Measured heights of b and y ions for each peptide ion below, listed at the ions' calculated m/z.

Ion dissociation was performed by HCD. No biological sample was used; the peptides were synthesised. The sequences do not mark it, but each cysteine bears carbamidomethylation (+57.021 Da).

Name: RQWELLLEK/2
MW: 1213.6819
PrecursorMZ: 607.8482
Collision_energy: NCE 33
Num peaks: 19
147.113 39 y1
276.155 32 y2
285.167 3 b2
300.648 4 b4²⁺
357.190 6 b5²⁺
389.239 23 y3
413.732 5 b6²⁺
470.274 1 b7²⁺
471.246 3 b3
502.324 6 y4
600.289 36 b4
615.408 4 y5
713.373 66 b5
744.450 1 y6
826.457 100 b6
930.529 1 y7
939.541 55 b7
1058.588 1 y8
1068.584 39 b8

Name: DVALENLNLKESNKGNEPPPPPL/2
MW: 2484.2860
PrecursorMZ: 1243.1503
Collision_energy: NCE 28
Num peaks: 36
215.103 4 b2
229.155 6 y2
286.140 14 b3
326.207 30 y3
399.224 6 b4
423.260 70 y4
520.313 53 y5
528.266 5 b5
617.366 100 y6
642.309 5 b6
746.408 3 y7
755.393 10 b7
865.957 2 y16²⁺
869.436 4 b8
917.473 4 y9
922.499 4 y17²⁺
934.971 1 b17²⁺
979.521 7 y18²⁺
982.520 10 b9
983.497 6 b18²⁺
1032.024 14 b19²⁺
1044.042 5 y19²⁺
1045.568 4 y10
1080.550 19 b20²⁺
1100.584 4 y20²⁺
1129.077 7 b21²⁺
1136.103 6 y21²⁺
1159.611 2 y11
1177.603 2 b22²⁺
1185.637 6 y22²⁺
1239.658 7 b11
1246.643 6 y12
1326.690 2 b12
1375.685 5 y13
1440.733 2 b13
1503.780 3 y14

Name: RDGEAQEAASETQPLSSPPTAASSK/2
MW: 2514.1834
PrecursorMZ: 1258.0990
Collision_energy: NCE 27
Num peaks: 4
758.404 100 y8
1142.605 50 y12
1373.593 50 b13
1757.794 25 b17

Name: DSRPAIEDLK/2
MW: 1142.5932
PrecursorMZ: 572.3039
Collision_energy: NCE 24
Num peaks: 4
260.197 83 y2
514.790 100 y9²⁺
884.411 100 b8
997.495 17 b9

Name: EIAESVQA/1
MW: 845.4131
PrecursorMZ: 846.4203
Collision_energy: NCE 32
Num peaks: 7
218.114 100 y2
243.134 84 b2
314.171 76 b3
317.182 24 y3
443.214 58 b4
530.246 38 b5
629.314 18 b6

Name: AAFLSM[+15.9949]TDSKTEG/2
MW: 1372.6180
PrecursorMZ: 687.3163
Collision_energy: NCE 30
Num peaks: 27
143.081 12 b2
205.082 5 y2
290.150 100 b3
306.130 9 y3
403.234 13 b4
434.225 10 y4
442.687 4 y8²⁺
486.203 6 y9²⁺
490.266 6 b5
521.257 17 y5
534.755 2 b10²⁺
542.745 7 y10²⁺
585.279 2 b11²⁺
616.279 10 y11²⁺
636.284 11 y6
637.301 5 b6
649.800 2 b12²⁺
737.331 22 y7
738.349 7 b7
853.376 2 b8
884.367 18 y8
940.408 3 b9
971.399 73 y9
1068.503 2 b10
1084.483 19 y10
1169.551 6 b11
1231.551 8 y11

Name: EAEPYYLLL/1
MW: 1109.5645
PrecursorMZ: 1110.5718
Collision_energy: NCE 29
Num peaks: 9
245.186 13 y2
330.130 17 b3
521.333 8 y4
590.246 22 b5
753.309 88 b6
781.449 66 y6
866.393 100 b7
910.492 9 y7
979.477 48 b8

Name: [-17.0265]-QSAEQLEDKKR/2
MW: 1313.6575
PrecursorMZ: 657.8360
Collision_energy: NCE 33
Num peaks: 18
175.119 49 y1
270.108 13 b3
303.214 21 y2
394.735 6 y6²⁺
399.151 56 b4
431.309 58 y3
458.764 23 y7²⁺
523.285 18 y8²⁺
527.210 36 b5
546.336 48 y4
558.804 15 y9²⁺
602.320 3 y10²⁺
640.294 23 b6
675.378 100 y5
788.462 95 y6
916.521 38 y7
1045.564 9 y8
1140.553 10 b10

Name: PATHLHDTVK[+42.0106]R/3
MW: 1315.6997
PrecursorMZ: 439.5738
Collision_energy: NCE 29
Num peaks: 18
169.097 16 b2
175.119 20 y1
329.177 9 b6²⁺
345.224 7 y2
386.690 10 b7²⁺
399.217 31 y6²⁺
407.204 10 b4
437.214 3 b8²⁺
444.293 8 y3
455.759 13 y7²⁺
520.288 10 b5
524.288 37 y8²⁺
545.341 47 y4
574.812 49 y9²⁺
610.331 100 y10²⁺
660.367 67 y5
797.426 60 y6
910.510 28 y7

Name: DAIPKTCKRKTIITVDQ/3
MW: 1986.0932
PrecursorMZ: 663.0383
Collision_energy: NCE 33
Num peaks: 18
147.076 100 y1
187.071 40 b2
262.103 100 y2
300.155 13 b3
361.172 6 y3
462.219 4 y4
537.319 2 y9²⁺
575.304 2 y5
626.351 1 b6
706.906 9 b12²⁺
731.906 3 y12²⁺
763.448 20 b13²⁺
795.953 3 y13²⁺
813.972 21 b14²⁺
844.480 34 y14²⁺
863.506 25 b15²⁺
901.022 2 y15²⁺
921.019 25 b16²⁺